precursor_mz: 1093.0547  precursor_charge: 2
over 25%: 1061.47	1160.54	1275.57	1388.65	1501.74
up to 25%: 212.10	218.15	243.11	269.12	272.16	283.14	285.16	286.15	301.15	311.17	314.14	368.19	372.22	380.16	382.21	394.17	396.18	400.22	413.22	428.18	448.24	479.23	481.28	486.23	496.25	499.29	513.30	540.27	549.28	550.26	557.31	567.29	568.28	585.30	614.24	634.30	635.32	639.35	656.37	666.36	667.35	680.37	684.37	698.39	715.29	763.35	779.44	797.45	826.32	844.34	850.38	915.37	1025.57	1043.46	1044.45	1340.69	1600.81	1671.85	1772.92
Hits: {"VGQGATAVLLDVPNSEGETEAK": "confident"}
Modified residues: none
Formula: C92H153N25O36
Matched intensity: 76%
Protein's organism: Rattus norvegicus
Neutral mass: 2184.095 Da
Peptide ends: one end was not made by the enzyme
Residues the ladder does not order: V1-Q3, G4-A5, P13-N14, G17-E18, T19-E20, A21-K22
Peak identities: 218.15 = y2 +AK, 448.24 = y4 +TE, 634.30 = y6 +GE, 763.35 = y7 +E, 850.38 = y8 +S, 1061.47 = y10 +PN, 1160.54 = y11 +V, 1275.57 = y12 +D, 1388.65 = y13 +L, 1501.74 = y14 +L, 1600.81 = y15 +V, 1671.85 = y16 +A, 1772.92 = y17 +T, 285.16 = b3 +VGQ, 413.22 = b5 +GA, 585.30 = b7 +TA, 684.37 = b8 +V, 797.45 = b9 +L, 1025.57 = b11 +LD, 1043.46 = y10-H2O, 1044.45 = y10-NH3, 496.25 = b6-H2O, 567.29 = b7-H2O, 568.28 = b7-NH3, 666.36 = b8-H2O, 667.35 = b8-NH3, 779.44 = b9-H2O, 656.37 = a8, 243.11 = GQG internal, 272.16 = TAV internal, 301.15 = GATA internal, 311.17 = VPN internal, 428.18 = PNSE internal, 614.24 = PNSEGE internal

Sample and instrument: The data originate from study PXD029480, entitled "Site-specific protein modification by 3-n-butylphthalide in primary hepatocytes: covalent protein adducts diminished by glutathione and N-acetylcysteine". The sample was prepared from Rattus norvegicus. Digestion enzyme: trypsin. Data acquired on Q Exactive HF-X.